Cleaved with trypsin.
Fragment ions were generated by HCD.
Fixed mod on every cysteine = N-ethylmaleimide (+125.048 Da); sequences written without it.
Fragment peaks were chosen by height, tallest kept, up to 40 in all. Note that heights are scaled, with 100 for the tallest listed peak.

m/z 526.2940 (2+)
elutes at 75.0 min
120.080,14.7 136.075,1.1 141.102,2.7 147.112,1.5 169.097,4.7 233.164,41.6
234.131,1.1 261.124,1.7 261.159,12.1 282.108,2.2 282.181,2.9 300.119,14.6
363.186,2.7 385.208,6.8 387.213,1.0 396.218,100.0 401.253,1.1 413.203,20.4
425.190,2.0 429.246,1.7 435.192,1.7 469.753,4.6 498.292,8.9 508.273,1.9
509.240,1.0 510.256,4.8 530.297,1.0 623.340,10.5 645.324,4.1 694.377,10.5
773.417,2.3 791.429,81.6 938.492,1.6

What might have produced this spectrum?
LFPALFTDK (confident, 99%)

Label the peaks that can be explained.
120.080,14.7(imm F) 136.075,1.1(n/a) 141.102,2.7(internal PA-CO) 147.112,1.5(y1) 169.097,4.7(internal PA) 233.164,41.6(a2)
234.131,1.1(n/a) 261.124,1.7(n/a) 261.159,12.1(b2) 282.108,2.2(n/a) 282.181,2.9(internal PAL) 300.119,14.6(n/a)
363.186,2.7(y3) 385.208,6.8(n/a) 387.213,1.0(y7-H2O 2+) 396.218,100.0(y7 2+) 401.253,1.1(a4) 413.203,20.4(n/a)
425.190,2.0(n/a) 429.246,1.7(b4) 435.192,1.7(n/a) 469.753,4.6(y8 2+) 498.292,8.9(n/a) 508.273,1.9(n/a)
509.240,1.0(n/a) 510.256,4.8(y4) 530.297,1.0(internal PALFT) 623.340,10.5(y5) 645.324,4.1(internal PALFTD) 694.377,10.5(y6)
773.417,2.3(y7-H2O) 791.429,81.6(y7) 938.492,1.6(y8)

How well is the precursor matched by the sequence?
Theory gives m/z 526.2948; the error is then -1.5 ppm.

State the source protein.
Translation initiation factor eIF-5 (Rt10032_c17g5885, A0A511KNA7, Rhodotorula toruloides), residues 288 to 296 (other genes whose proteins hold it: 2).

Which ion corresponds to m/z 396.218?
m/z 396.218, ion y7 2+, the last 7 residues (PALFTDK), charge 2+.

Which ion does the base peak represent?
m/z 396.218 represents y7 2+, namely the last 7 residues (PALFTDK), charge 2+.